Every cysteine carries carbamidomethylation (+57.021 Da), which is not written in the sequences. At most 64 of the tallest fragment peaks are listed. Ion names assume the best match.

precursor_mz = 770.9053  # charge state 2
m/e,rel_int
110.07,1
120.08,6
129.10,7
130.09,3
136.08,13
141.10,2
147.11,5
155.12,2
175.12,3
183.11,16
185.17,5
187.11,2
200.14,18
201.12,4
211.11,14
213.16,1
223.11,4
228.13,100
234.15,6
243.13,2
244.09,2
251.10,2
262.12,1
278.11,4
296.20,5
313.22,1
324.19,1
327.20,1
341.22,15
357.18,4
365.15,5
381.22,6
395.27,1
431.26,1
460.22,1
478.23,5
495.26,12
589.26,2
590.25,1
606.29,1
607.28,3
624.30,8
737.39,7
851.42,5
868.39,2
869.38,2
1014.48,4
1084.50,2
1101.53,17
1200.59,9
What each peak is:
120.08,immonium F
129.10,y_1-18
130.09,y_1-17
136.08,immonium Y
147.11,y_1
185.17,int IV-28
187.11,int VS
200.14,a_2
211.11,b_2-17
213.16,int IV
223.11,int SY-28
228.13,b_2
234.15,y_2
243.13,int LE
244.09,int EN
251.10,int SY
262.12,int NF
278.11,int YN
313.22,a_3
324.19,b_3-17
327.20,int NIV
341.22,b_3
357.18,int NLE
365.15,int SYN
381.22,y_3
478.23,y_4-17
495.26,y_4
606.29,y_5-18
607.28,y_5-17
624.30,y_5
737.39,y_6
1084.50,y_9-17
1101.53,y_9
1200.59,y_10
Suggested sequence: LNIVSYNLENFSK
Chance of being right: 0.99
Monoisotopic mass: 1539.7933 Da | Mass error: +1.8 ppm | Bonds covered: 9 of 12 | Protein: Endonuclease/exonuclease/phosphatase domain-containing protein (HMPREF9195_00879, A0AA87NV39) | Position in protein: 602-614 | Order taken from the database: L1-N2, S5-N7

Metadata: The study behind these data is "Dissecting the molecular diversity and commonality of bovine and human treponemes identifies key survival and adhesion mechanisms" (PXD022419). The sample: material: cell pellet. Proteins were subjected to digestion with trypsin. The instrument was Q Exactive.